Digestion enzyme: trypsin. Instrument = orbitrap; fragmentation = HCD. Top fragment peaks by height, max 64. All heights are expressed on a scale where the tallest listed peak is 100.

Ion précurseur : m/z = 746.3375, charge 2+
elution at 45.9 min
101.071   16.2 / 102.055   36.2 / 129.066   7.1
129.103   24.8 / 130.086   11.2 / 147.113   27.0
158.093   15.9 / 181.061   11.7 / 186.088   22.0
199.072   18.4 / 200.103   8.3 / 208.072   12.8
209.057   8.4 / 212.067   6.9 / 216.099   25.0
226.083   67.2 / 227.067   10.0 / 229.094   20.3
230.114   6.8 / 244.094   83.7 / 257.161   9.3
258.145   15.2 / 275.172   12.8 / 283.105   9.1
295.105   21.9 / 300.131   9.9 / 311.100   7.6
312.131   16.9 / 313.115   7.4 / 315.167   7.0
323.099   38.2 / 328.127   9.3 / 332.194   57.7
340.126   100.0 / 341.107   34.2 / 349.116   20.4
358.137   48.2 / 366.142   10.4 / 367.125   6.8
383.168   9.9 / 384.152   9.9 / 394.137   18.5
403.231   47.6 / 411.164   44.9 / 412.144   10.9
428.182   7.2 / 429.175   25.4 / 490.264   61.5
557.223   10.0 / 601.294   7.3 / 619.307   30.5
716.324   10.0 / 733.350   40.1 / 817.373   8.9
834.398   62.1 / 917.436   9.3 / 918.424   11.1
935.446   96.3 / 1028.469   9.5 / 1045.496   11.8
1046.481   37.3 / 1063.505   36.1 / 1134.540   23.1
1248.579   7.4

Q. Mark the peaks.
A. y1 at 147.113 | y2 at 275.172 | y3 at 332.194 | y4 at 403.231 | y5 at 490.264 | y6 at 619.307 | y7 at 733.350 | y8 at 834.398 | y9 at 935.446 | y10 at 1063.505 | y11 at 1134.540 | y12 at 1248.579 | b2 at 244.094 | b3 at 358.137 | b4 at 429.175 | y1-H2O at 129.103 | y1-NH3 at 130.086 | y2-H2O at 257.161 | y2-NH3 at 258.145 | y3-NH3 at 315.167 | y6-H2O at 601.294 | y7-NH3 at 716.324 | y8-NH3 at 817.373 | y9-H2O at 917.436 | y9-NH3 at 918.424 | y10-H2O at 1045.496 | y10-NH3 at 1046.481 | b2-H2O at 226.083 | b2-NH3 at 227.067 | b3-H2O at 340.126 | b3-NH3 at 341.107 | b4-H2O at 411.164 | b4-NH3 at 412.144 | a1 at 102.055 | a2 at 216.099 | internal-AG at 129.066 | internal-NA-CO at 158.093 | internal-NA at 186.088 | internal-AQ at 200.103 | internal-NN at 229.094 | internal-QT at 230.114 | internal-NNA at 300.131 | imm(Q) at 101.071

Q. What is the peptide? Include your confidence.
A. {"ENNAQTTNESAGQK": "very strong"}